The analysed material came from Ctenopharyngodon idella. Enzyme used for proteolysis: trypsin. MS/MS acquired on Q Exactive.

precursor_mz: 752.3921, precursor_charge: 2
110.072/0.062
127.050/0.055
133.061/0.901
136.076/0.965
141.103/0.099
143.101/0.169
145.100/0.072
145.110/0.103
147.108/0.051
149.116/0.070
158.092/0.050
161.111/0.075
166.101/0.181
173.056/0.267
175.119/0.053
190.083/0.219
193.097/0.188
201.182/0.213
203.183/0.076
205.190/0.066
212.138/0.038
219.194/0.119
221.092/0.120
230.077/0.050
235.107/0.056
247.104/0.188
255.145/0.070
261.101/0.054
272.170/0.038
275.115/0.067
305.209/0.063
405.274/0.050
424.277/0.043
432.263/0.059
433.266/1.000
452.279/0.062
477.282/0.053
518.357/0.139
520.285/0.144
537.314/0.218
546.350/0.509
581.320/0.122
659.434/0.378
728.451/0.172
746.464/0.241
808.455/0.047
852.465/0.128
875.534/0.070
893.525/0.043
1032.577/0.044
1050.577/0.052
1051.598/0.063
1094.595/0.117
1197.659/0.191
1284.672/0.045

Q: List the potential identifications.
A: {"(itraq8)-QILSFGSGYGGN": "almost certain"}

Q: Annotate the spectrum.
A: y(1) (133.061) | immonium Y (136.076) | y(2)-NH3 (173.056) | y(2) (190.083) | int(GY) (221.092) | y(3)-NH3 (230.077) | int(SF) (235.107) | y(3) (247.104) | cleaved tag (305.209) | a(1) (405.274) | b(1) (433.266) | a(2) (518.357) | b(2) (546.350) | b(3) (659.434) | b(4)-H2O (728.451) | b(4) (746.464) | b(5)-H2O (875.534) | b(5) (893.525) | b(8) (1094.595)

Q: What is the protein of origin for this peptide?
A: phosphoenolpyruvate carboxykinase (GTP) (A0A499PP01), residues 236 to 247; the same sequence is also encoded elsewhere (other genes: 1).

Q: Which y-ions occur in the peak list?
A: y1, y2 and y3.

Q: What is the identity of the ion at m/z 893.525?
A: m/z 893.525 represents b(5), namely the first 5 residues (QILSF), charge 1+.

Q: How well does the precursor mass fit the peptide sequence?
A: The calculated m/z is 752.3909, so the error is +1.6 ppm.